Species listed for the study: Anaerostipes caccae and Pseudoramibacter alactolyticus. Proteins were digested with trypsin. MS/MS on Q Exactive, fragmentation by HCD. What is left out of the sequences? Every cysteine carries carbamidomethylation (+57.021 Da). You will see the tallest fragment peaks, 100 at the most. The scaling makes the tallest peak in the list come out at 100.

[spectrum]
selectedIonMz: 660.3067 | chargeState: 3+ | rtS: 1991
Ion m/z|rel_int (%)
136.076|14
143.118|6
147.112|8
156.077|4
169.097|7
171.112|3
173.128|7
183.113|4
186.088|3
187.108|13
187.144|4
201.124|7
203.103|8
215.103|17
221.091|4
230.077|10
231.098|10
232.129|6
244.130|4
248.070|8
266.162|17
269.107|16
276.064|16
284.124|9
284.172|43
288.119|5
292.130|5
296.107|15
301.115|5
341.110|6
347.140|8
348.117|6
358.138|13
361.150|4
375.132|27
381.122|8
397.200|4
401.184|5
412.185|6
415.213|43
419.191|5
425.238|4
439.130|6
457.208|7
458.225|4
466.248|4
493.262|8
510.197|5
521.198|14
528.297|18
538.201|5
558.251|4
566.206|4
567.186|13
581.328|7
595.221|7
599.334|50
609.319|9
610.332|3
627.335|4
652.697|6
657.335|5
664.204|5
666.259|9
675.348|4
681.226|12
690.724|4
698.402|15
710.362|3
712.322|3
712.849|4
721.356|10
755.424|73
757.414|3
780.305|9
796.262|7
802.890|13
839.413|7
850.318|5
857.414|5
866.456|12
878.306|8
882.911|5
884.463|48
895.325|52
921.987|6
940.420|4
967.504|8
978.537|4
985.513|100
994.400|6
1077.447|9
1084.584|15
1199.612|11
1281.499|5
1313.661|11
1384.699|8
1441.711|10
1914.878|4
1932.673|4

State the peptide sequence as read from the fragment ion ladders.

At charge 3+, a precursor m/z of 660.3067 gives a neutral mass of 1977.898 Da.

y ladder (C-terminus first), start = water + proton (19.018):
y1 147.112: +128.094 = K
y2 284.172: +137.060 = H
y3 415.213: +131.041 = M
y4 528.297: +113.084 = L/I
y5 599.334: +71.037 = A
y6 698.402: +99.068 = V
y7 755.424: +57.022 = G
y8 884.463: +129.039 = E
y9 985.513: +101.050 = T
y10 1084.584: +99.071 = V
y11 1199.612: +115.028 = D
y12 1313.661: +114.049 = N
y13 1384.699: +71.038 = A
y14 1441.711: +57.012 = G
Last y -> MH+ (whole peptide): 537.19 = a gap, not read here

Starting from a proton (1.007), the b series reads from the N-terminus:
b2 215.103: +214.096 = a gap that may be D + V (this step gives no order)
b3 375.132: +160.029 = C(+57.02)
b4 538.201: +163.069 = Y
b5 595.221: +57.020 = G
b6 666.259: +71.038 = A
b7 780.305: +114.046 = N
b8 895.325: +115.020 = D
b9 994.400: +99.075 = V
b? 1281.499: +287.099 = a gap, not read here

Combined: [214.096 Da]CYGANDVTEGVALMHK. These steps give only the mass of each gap. L stands for leucine or isoleucine, which have the same mass.

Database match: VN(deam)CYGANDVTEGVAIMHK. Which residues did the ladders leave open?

VN(deam) weighs 214.095, for the gap of 214.096.
Whole peptide: calculated 1977.892 Da, measured 1977.898.

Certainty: 99%
Assigned peaks:
985.513 y9
755.424 y7
895.325 b8
599.334 y5
884.463 y8
284.172 y2
415.213 y3
375.132 b3
528.297 y4
215.103 b2
266.162 y2-H2O
276.064 internal N(deam)C
269.107 internal MH
698.402 y6
1084.584 y10
136.076 Imm-Y
802.890 y15 2+
187.108 a2
358.138 internal GAND
866.456 y8-H2O
1199.612 y11
1313.661 y12
231.098 internal TE
230.077 internal ND
1441.711 y14
721.356 y14 2+
780.305 b7
666.259 b6
1077.447 b10-H2O
878.306 b8-NH3
967.504 y9-H2O
203.103 internal TE-CO
147.112 y1
381.122 internal CYG
248.070 internal N(deam)C-CO
1384.699 y13
347.140 a3
493.262 y9 2+
201.124 internal VT
173.128 internal VT-CO
595.221 b5
143.118 internal VA-CO
439.130 internal N(deam)CY
994.400 b9
288.119 internal TEG
1281.499 b12
301.115 internal AND
538.201 b4
292.130 internal YGA
882.911 y16 2+
657.335 y12 2+
712.849 y14-NH3 2+
183.113 internal VT-H2O
221.091 internal YG
940.420 y17 2+
397.200 y3-H2O
171.112 internal VA
186.088 internal AN